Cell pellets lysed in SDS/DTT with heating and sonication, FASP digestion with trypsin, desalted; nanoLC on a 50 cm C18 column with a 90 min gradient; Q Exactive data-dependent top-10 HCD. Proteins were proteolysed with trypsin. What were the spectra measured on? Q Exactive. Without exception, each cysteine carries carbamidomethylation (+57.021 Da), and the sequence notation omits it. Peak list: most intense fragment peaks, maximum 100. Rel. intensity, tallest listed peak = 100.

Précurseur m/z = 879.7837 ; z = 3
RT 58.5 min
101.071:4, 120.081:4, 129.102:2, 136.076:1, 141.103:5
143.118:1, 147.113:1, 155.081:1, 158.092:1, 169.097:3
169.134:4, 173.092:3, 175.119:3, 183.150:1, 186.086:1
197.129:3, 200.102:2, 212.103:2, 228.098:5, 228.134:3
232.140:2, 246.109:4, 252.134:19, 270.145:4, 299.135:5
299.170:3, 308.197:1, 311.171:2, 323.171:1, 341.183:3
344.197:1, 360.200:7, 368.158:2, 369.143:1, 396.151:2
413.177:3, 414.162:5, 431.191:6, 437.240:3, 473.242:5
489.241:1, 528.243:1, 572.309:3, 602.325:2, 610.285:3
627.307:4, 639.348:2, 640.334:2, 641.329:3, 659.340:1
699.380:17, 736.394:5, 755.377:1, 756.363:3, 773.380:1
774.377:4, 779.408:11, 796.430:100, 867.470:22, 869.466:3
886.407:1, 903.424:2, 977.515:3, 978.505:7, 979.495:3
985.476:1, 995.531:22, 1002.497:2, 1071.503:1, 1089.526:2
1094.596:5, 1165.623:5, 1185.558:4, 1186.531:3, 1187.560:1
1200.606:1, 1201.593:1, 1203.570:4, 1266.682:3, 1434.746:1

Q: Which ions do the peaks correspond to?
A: 101.071 (imm(Q)); 120.081 (imm(F)); 141.103 (int. PA-CO); 155.081 (int. TA-H2O); 158.092 (y1-NH3); 169.097 (int. PA); 169.134 (int. PV-CO); 173.092 (int. TA); 175.119 (y1); 186.086 (int. AN); 197.129 (int. PV); 200.102 (int. QA); 212.103 (int. NP); 228.098 (b3-H2O); 228.134 (int. VQ); 232.140 (y2); 246.109 (b3); 252.134 (int. PAT-H2O); 270.145 (int. PAT); 299.135 (b4-H2O); 299.170 (int. AVQ); 308.197 (int. PPL); 311.171 (int. NPV); 341.183 (y6-H2O²⁺); 344.197 (int. PVF); 360.200 (y3); 413.177 (b5-H2O); 414.162 (b5-NH3); 431.191 (b5); 437.240 (int. PPLE); 473.242 (int. PVFE); 489.241 (y4); 528.243 (b6); 572.309 (int. PVFEV); 602.325 (y5); 610.285 (b7-NH3); 627.307 (b7); 659.340 (int. PVFEVS); 699.380 (y6); 756.363 (b8-H2O); 774.377 (b8); 779.408 (y7-NH3); 796.430 (y7); 867.470 (y8); 886.407 (b9-NH3); 903.424 (b9); 977.515 (y9-H2O); 978.505 (y9-NH3); 985.476 (b10-NH3); 995.531 (y9); 1002.497 (b10); 1071.503 (b11-H2O); 1089.526 (b11); 1094.596 (y10); 1165.623 (y11); 1185.558 (b12-H2O); 1186.531 (b12-NH3); 1203.570 (b12); 1266.682 (y12)

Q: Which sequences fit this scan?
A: SGTANPVFEVSNPATAVQAPPLEQGR, probability 0.99

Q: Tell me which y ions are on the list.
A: y1, y2, y3, y4, y5, y6, y7, y8, y9, y10, y11 and y12.

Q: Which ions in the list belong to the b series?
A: b3, b5, b6, b7, b8, b9, b10, b11 and b12.

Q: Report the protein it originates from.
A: FecR protein domain-containing protein (HMPREF9195_01861, A0AA87TEE5, Treponema medium), residues 742 to 767.

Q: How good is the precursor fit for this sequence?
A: The error is +3.7 ppm relative to the theoretical m/z of 879.7804.